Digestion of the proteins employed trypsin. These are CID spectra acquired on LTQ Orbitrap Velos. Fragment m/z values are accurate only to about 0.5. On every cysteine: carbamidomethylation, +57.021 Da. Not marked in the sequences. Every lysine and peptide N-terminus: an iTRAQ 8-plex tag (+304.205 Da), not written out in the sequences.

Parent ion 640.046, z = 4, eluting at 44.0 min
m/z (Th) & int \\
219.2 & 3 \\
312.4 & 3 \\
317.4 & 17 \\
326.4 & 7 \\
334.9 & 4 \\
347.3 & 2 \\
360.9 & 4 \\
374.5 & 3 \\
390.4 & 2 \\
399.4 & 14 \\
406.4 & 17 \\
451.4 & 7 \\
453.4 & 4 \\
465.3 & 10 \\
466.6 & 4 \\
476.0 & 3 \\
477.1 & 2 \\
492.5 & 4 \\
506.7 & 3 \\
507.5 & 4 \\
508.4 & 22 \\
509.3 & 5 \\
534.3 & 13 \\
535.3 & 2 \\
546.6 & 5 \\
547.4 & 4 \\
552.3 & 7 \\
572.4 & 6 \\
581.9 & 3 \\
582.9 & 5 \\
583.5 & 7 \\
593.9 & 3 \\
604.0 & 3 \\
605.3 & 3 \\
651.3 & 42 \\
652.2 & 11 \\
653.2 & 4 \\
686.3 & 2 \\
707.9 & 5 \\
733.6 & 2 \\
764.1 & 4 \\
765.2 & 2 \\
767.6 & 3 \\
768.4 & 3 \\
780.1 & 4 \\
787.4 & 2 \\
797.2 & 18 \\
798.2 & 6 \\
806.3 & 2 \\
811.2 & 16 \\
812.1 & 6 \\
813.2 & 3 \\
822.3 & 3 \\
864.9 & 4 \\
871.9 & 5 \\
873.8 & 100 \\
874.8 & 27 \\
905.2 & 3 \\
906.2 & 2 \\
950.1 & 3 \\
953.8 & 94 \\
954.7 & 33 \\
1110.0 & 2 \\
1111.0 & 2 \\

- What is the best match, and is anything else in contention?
  CSVCPDYDLCSVCEGK, probability 0.99

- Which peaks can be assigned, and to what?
  399.4,y4++
406.4,b4++
451.4,y1+
465.3,b1+
508.4,y2+
509.3,y2+ isotope
534.3,b2-H2O+
535.3,b2-H2O+ isotope
552.3,b2+
651.3,b3+ or b8++
686.3,y9++
797.2,y4+
798.2,y4+ isotope
811.2,b4+
812.1,b4+ isotope
873.8,y12++
953.8,y13++

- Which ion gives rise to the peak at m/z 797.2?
  That peak, m/z 797.2, is y4+: the last 4 residues (CEGK), charge 1+.

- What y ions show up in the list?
  y1, y2, y4, y9, y12 and y13.

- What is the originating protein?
  Sequestosome-1 (Sqstm1, O08623, Rattus norvegicus), residues 139 to 154.

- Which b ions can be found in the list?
  b1, b2 and b4.